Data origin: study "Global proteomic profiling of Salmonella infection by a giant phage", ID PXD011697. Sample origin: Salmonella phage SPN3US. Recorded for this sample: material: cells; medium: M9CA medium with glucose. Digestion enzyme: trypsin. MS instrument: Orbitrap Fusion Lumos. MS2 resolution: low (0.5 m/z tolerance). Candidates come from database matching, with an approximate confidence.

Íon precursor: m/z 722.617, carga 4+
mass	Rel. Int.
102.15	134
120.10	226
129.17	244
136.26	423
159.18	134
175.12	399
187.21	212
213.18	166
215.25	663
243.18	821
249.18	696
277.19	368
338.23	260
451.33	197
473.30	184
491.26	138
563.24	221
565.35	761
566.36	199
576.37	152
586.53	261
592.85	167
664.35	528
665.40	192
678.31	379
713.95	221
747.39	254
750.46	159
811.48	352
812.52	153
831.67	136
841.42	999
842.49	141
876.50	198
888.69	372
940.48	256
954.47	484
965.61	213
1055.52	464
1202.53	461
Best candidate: IYADKLEADKVATLEDATEM[Oxidation]VNLYR (0.45); alternatively LYADKLEADKVATLEDATEM[Oxidation]VNLYR (0.45)
These differ only by I and L, which have the same mass.
Fragment assignments for the leading candidate:
- 136.26: imm. Y
- 175.12: y1+
- 249.18: a2+
- 277.19: b2+
- 338.23: y2+
- 451.33: y3+
- 565.35: y4+
- 566.36: y4+ iso1
- 592.85: b16+++
- 664.35: y5+
- 665.40: y5+ iso1
- 811.48: y6+
- 812.52: y6+ iso1
- 876.50: a8+
- 888.69: b16++
- 940.48: y7+
- 965.61: b18-H2O++